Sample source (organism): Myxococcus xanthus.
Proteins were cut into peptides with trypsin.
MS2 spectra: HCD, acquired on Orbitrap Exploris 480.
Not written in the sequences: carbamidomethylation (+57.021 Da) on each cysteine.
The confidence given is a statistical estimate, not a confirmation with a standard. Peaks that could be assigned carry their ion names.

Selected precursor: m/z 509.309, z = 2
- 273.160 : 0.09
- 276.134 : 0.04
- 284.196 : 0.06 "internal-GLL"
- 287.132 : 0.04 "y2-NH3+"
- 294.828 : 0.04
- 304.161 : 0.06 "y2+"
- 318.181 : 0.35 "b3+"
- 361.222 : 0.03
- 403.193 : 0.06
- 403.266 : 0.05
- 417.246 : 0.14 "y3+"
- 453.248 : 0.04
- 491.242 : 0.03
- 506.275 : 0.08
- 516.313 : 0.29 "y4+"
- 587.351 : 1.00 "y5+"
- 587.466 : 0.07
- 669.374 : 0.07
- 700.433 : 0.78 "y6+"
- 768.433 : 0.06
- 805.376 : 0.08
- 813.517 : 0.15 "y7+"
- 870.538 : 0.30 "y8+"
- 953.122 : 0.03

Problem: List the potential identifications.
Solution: FGLLAVIER - 0.99